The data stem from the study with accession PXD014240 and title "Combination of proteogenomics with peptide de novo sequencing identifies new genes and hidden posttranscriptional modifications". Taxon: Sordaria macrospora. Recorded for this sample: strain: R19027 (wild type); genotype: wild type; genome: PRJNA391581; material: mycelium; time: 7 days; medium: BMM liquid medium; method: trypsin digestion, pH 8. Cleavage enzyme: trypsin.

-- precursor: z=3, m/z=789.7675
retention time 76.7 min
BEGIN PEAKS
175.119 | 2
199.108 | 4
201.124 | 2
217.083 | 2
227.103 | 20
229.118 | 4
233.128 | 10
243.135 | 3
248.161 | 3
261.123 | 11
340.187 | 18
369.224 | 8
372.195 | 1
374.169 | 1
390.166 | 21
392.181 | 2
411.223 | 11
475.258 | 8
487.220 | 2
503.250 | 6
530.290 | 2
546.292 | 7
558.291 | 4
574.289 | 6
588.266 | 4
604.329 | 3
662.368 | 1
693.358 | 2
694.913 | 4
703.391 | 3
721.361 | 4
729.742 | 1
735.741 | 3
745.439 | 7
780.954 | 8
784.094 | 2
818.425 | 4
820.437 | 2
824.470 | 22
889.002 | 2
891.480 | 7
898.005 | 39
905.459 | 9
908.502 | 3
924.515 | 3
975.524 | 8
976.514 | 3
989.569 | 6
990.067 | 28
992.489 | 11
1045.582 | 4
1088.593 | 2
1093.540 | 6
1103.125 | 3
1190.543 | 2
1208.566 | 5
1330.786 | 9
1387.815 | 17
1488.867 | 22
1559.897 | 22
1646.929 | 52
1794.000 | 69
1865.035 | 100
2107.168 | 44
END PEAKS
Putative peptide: YPELAFSATGPLLVAASGPRPPR (99%)
Chemical formula: C109H171N29O30
Calculated mass: 2366.2747 Da
Error: +2.5 ppm
Matched intensity: 72%
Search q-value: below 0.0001
Observed mass: 2366.281 Da
Fragment assignments: [(175.119, "y1 +R"), (369.224, "y3 +PP"), (908.502, "y9"), (1330.786, "y13"), (1387.815, "y14 +G"), (1488.867, "y15 +T"), (1559.897, "y16 +A"), (1646.929, "y17 +S"), (1794.000, "y18 +F"), (1865.035, "y19 +A"), (989.569, "y20 2+ +L"), (2107.168, "y21 +E"), (261.123, "b2 +YP"), (390.166, "b3 +E"), (503.250, "b4 +L"), (574.289, "b5 +A"), (721.361, "b6 +F"), (662.368, "y6-NH3"), (820.437, "y8-NH3"), (891.480, "y9-NH3"), (889.002, "y18-NH3 2+"), (924.515, "y19-NH3 2+"), (1045.582, "y21-NH3 2+"), (233.128, "a2"), (475.258, "a4"), (546.292, "a5"), (693.358, "a6"), (784.094, "precursor-NH3 3+"), (199.108, "internal PE-CO"), (227.103, "internal PE"), (243.135, "internal EL"), (340.187, "internal PEL"), (411.223, "internal PELA"), (558.291, "internal PELAF")]